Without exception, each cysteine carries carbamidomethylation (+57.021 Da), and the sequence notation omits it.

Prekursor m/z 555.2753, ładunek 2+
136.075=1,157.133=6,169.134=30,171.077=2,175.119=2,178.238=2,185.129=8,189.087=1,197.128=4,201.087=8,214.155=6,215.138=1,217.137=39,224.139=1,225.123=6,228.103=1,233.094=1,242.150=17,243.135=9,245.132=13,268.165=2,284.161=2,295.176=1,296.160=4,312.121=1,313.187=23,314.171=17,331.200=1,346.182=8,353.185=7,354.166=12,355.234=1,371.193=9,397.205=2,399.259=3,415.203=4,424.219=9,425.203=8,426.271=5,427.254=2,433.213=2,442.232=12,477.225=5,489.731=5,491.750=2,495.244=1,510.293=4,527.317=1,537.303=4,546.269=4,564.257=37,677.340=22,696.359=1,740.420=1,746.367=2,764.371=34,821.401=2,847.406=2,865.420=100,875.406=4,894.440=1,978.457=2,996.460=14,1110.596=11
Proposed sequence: LMTSLSMGNR, 99%
Calculated monoisotopic mass: 1108.5369 Da
Precursor error: -0.8 ppm
Share of listed intensity explained: 54%
Cleavages seen: 8 of 9
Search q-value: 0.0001
Annotated peaks: y1 175.119; y4 477.225; y5 564.257; y6 677.340; y8 865.420; y9 996.460; b2 245.132; b3 346.182; b4 433.213; b7 764.371; y8-H2O 847.406; y9-H2O 978.457; y9-H2O^2 489.731; b4-H2O 415.203; b7-H2O 746.367; a2 217.137; prec-H2O^2 546.269; int(TS-H2O) 171.077; int(TS) 189.087; int(MT) 233.094

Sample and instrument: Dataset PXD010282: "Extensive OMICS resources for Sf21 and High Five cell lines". The study covers Spodoptera frugiperda and Trichoplusia ni. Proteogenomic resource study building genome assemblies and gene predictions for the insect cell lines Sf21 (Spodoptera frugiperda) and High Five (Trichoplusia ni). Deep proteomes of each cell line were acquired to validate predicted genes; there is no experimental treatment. Recorded for this sample: strain: High Five; material: cells; extract: tryptic peptides, high pH reversed-phase prefractionated; method: MaxQuant Andromeda peak list, HCD FTMS. Proteolysis was carried out with trypsin. Fragments with a clear isotope pattern were recalculated as singly charged ions.